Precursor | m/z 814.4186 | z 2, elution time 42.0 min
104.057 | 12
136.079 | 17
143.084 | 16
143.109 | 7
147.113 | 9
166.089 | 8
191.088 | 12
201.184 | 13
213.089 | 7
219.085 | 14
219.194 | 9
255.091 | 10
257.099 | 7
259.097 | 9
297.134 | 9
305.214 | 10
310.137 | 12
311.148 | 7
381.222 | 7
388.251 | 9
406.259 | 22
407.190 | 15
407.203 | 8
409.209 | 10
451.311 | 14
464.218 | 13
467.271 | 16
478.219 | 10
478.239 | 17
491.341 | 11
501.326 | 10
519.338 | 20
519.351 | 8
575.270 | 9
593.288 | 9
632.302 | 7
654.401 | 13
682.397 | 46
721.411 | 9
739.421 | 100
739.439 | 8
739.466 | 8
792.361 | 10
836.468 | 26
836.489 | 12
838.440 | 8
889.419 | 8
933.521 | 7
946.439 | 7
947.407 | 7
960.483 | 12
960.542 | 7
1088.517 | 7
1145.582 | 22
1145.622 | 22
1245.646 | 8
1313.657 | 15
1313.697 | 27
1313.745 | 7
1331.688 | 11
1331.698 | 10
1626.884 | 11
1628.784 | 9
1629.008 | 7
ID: [+304.2054]-TLYGPPPDVSMF
ID confidence: almost certain
Alternative assignments: none found
Modifications: an iTRAQ 8-plex tag on the N-terminus
Molecular formula: C69[13C]7H114N15[15N]O21S
Calculated monoisotopic mass: 1626.8270 Da
Precursor error: -2.7 ppm
Bonds covered: 9 of 11
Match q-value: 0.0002
Measured neutral mass: 1626.823 Da
Order not shown by the fragments: P7-D8, V9-S10
Labelled peaks: b(4)+ = 739.421, b(3)+ = 682.397, b(10)-H2O+ = 1313.697, b(1)+ = 406.259, b(8)+ = 1145.622, b(2)+ = 519.338, int. PPPD = 407.190, a(3)+ = 654.401, b(5)+ = 836.489, int. PPD = 310.137, a(2)+ = 491.341, intact tag = 305.214, int. PPDV = 409.209, b(2)-H2O+ = 501.326, y(7)+ = 792.361, b(10)+ = 1331.698, int. PPPDVS = 593.288, b(4)-H2O+ = 721.411, y(8)+ = 889.419, y(1)+ = 166.089, y(9)+ = 946.439, b(6)+ = 933.521

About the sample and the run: The sample analysed here came from Arachis hypogaea. Protein cleavage by trypsin. The spectra were recorded on TripleTOF 5600.